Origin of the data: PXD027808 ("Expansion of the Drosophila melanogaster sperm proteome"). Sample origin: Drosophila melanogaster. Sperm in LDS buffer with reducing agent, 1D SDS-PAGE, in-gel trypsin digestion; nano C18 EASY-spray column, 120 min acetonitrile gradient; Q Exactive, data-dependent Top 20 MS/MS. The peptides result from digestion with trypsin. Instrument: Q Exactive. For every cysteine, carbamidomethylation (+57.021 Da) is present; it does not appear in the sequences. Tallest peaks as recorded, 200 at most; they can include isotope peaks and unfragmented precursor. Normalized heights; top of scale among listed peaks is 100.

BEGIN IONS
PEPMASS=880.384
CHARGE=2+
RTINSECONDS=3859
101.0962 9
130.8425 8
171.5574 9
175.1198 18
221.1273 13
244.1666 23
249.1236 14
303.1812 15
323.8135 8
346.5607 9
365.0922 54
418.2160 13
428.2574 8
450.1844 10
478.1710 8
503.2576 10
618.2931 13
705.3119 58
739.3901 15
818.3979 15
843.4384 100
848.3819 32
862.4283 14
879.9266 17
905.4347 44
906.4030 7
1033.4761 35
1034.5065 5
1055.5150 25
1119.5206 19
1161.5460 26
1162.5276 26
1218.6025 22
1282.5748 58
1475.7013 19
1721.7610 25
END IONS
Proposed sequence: CGM[+15.9949]IYM[+15.9949]EPSQLGWR, 90%
PTMs: oxidation on M3 and oxidation on M6; Formula: C75H114N20O23S3; Calculated monoisotopic mass: 1758.7528 Da; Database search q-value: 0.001; From protein: Dynein, axonemal, heavy chain 3, isoform D (Dnah3, Q9VZ77); Location: 2079-2092; Protein's organism: Drosophila melanogaster; Precursor neutral mass: 1758.753 Da
Fragment ions: 175.1198 y1, 365.0922 b3, 418.2160 y3, 478.1710 b4, 843.4384 y7, 848.3819 prec-CH4SO 2+, 1055.5150 y9-CH4SO, 1119.5206 y9, 1282.5748 y10